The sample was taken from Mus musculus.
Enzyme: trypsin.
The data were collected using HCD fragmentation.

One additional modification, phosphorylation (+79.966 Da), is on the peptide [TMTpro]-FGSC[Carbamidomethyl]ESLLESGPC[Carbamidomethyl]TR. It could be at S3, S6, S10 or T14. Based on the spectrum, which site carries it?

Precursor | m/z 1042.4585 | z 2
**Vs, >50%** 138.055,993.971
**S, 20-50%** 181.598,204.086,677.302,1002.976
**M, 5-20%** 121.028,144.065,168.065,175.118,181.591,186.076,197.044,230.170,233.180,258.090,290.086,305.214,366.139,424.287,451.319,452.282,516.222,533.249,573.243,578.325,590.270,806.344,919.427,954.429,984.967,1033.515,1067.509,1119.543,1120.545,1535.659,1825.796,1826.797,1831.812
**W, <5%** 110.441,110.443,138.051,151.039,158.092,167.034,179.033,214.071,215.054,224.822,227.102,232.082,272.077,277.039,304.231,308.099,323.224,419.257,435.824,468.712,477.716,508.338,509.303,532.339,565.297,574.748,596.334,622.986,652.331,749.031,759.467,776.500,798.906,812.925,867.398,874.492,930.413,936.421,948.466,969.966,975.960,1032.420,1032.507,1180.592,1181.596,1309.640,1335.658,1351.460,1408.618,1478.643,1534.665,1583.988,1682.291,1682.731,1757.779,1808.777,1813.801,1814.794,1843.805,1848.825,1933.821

y10 at 1119.543 and y12 at 1408.618 will fit S3 but will not fit S6. A fit to y6 at 677.302, y7 at 806.344 and y10 at 1119.543 is obtained with S3 and not with S10. y5 at 590.270, y6 at 677.302 and y7 at 806.344 can be matched with the modification on S3, but not with it on T14. The site turns out to be S3: [TMTpro]-FGS[Phospho]C[Carbamidomethyl]ESLLESGPC[Carbamidomethyl]TR.

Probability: 99%
Matched peaks:
y1-NH3	158.09
y1	175.12
whole tag	305.21
a1	424.29
b1	452.28
b2	509.30
y4-NH3	516.22
y4	533.25
y5-NH3	573.24
b3-H3PO4	578.33
y5	590.27
y6	677.30
y7	806.34
b5-H3PO4	867.40
y8	919.43
b6-H3PO4	954.43
y9	1032.51
b7-H3PO4	1067.51
y10	1119.54
y10 13C	1120.55
b8-H3PO4	1180.59
b8-H3PO4 13C	1181.60
b9-H3PO4	1309.64
y12	1408.62
y14-H3PO4	1534.67